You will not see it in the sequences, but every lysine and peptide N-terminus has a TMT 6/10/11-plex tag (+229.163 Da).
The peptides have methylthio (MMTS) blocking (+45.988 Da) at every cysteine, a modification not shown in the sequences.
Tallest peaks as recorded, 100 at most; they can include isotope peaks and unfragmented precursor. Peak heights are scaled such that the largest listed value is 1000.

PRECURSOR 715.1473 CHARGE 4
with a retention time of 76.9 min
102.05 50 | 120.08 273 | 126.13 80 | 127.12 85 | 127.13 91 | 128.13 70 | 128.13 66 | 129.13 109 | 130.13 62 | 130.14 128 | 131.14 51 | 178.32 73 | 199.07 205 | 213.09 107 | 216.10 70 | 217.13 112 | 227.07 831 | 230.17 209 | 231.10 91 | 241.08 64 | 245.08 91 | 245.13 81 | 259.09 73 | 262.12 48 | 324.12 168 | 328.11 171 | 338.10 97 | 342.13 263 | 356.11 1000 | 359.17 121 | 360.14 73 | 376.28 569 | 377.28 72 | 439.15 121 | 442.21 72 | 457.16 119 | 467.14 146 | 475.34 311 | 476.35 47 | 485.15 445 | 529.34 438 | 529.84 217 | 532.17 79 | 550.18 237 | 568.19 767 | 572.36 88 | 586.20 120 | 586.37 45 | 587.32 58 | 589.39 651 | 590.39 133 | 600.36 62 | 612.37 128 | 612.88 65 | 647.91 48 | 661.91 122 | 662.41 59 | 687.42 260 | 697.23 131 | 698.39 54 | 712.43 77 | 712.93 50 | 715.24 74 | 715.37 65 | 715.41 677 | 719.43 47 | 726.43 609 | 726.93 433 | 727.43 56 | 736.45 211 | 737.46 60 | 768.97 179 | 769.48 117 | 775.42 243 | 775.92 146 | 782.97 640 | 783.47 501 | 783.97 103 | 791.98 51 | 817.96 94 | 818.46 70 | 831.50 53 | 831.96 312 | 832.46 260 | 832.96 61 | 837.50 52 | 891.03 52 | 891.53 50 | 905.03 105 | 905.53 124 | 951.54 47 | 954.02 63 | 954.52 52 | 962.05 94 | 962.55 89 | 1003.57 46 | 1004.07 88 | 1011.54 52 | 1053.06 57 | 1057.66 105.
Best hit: DIEIKPS[+79.9663]VELPFNTFNVK
Confidence in the match: 0.99
Intensity explained: 52%; Backbone bonds with an ion: 10 of 17; Neutral mass: 2856.560 Da; Order not fixed by the main ion series: D1-E3, I4-K5, P6-E9, P11-F12
Peak annotations:
102.05 → imm E
120.08 → imm F
126.13 → tag reporter
127.12 → tag reporter
127.13 → tag reporter
128.13 → tag reporter
128.13 → tag reporter
129.13 → tag reporter
130.13 → tag reporter
130.14 → tag reporter
131.14 → tag reporter
230.17 → cleaved tag
359.17 → internal-PFN
376.28 → y1
377.28 → y1 M+1
475.34 → y2
476.35 → y2 M+1
529.34 → b5²⁺
529.84 → b5²⁺ M+1
572.36 → y3-NH3
587.32 → b3
589.39 → y3
590.39 → y3 M+1
612.37 → b7-H3PO4²⁺
612.88 → b7-H3PO4²⁺ M+1
661.91 → b8-H3PO4²⁺
662.41 → b8-H3PO4²⁺ M+1
719.43 → y4-NH3
726.43 → b9-H3PO4²⁺
726.93 → b9-H3PO4²⁺ M+1
727.43 → b9-H3PO4²⁺ M+2
736.45 → y4
737.46 → y4 M+1
775.42 → b9²⁺
775.92 → b9²⁺ M+1
782.97 → b10-H3PO4²⁺
783.47 → b10-H3PO4²⁺ M+1
783.97 → b10-H3PO4²⁺ M+2
831.50 → b11-H3PO4²⁺
831.96 → b10²⁺
832.46 → b10²⁺ M+1
832.96 → b10²⁺ M+2
837.50 → y5
905.03 → b12-H3PO4²⁺
905.53 → b12-H3PO4²⁺ M+1
951.54 → y6
954.02 → b12²⁺
954.52 → b12²⁺ M+1
962.05 → b13-H3PO4²⁺
962.55 → b13-H3PO4²⁺ M+1
1053.06 → b14-NH3²⁺
1057.66 → b5

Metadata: Biological source: Mus musculus. The study asks how the natural compound Corylin delays aging in mice, using proteome, phosphoproteome and lysine acetylome profiling of quadriceps, kidney and liver from male and female mice. Young, aged, and aged Corylin-treated mice are compared, with samples multiplexed by TMT 10-plex labeling alongside a pooled reference channel. These runs are the phosphoproteome part. Protease: trypsin. The peptides were measured on Orbitrap Fusion Lumos.